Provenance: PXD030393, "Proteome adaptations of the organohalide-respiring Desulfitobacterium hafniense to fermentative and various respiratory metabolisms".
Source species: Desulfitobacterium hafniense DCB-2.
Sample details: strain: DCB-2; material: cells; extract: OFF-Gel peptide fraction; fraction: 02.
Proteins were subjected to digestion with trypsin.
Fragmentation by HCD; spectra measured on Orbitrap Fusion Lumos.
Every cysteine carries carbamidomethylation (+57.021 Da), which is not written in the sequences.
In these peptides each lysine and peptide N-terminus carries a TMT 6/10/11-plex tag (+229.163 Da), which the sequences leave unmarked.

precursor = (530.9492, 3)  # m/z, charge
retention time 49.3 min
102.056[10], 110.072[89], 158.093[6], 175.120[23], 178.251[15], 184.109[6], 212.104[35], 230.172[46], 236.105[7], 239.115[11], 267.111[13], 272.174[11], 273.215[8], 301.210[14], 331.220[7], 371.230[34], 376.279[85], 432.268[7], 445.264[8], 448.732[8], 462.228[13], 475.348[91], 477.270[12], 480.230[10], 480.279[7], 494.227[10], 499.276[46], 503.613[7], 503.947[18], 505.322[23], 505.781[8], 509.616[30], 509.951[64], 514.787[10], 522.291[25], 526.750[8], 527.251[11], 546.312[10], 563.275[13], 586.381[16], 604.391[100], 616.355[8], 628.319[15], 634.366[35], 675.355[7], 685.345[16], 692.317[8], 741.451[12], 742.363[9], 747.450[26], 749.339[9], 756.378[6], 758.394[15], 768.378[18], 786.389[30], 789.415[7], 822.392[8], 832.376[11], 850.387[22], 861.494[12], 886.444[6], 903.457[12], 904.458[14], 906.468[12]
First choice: AM(ox)N(deam)EGTHEVK - very high
Mods: oxidation on M2 and deamidation on N3 | Elemental formula: C61[13C]8H113N15[15N]2O23S | Share of listed intensity explained: 59% | Backbone bonds with an ion: 8 of 9 | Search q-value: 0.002 | From protein: Methyl-accepting chemotaxis sensory transducer (Dhaf_2112, B8FS10) | Residues: 460-469
Assignments: imm(E) = 102.056 | imm(H) = 110.072 | intact tag = 230.172 | int TH = 239.115 | int HE = 267.111 | a1 = 273.215 | b1 = 301.210 | y4^2+ = 371.230 | y1 = 376.279 | y2 = 475.348 | b7^2+ = 494.227 | b3-CH4SO = 499.276 | y7-H2O^2+ = 505.781 | p-CH4SO^3+ = 509.616 | y7^2+ = 514.787 | b3 = 563.275 | y3-H2O = 586.381 | y3 = 604.391 | b4-CH4SO = 628.319 | b5-CH4SO = 685.345 | b4 = 692.317 | y4 = 741.451 | b5 = 749.339 | b6-CH4SO = 786.389 | a6 = 822.392 | b6-H2O = 832.376 | b6 = 850.387